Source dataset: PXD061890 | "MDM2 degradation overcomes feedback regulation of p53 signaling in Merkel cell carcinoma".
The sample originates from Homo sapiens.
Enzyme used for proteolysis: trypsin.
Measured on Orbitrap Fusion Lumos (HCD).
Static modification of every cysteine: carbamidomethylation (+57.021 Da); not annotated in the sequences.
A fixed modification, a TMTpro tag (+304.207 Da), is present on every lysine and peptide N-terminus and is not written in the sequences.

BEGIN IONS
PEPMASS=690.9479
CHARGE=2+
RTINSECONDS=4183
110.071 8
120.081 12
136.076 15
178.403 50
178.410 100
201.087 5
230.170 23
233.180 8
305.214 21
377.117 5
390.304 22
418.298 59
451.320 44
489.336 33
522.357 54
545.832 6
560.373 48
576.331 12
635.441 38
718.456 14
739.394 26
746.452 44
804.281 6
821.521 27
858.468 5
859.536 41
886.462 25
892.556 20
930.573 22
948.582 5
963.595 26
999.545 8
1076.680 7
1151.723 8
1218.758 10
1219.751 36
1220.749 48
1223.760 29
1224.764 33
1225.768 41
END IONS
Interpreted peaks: 451.320 = y1 +K | 522.357 = y2 +A | 635.441 = y3 +L | 821.521 = y4 +W | 892.556 = y5 +A | 963.595 = y6 +A | 418.298 = b1 +L | 489.336 = b2 +A | 560.373 = b3 +A | 746.452 = b4 +W | 859.536 = b5 +L | 930.573 = b6 +A | 390.304 = a1 | 718.456 = a4 | 305.214 = tag ion
Proposed peptides: {"LAAWLAK": 0.99}
Elemental formula: C54[13C]14H111N11[15N]4O14
Calculated mass: 1379.8786 Da
Matched intensity: 49%
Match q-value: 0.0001
From protein: Cathepsin F (CTSF, Q9UBX1)
Position in protein: 390-396
Measured neutral mass: 1379.881 Da
Residues whose order the peaks leave open: none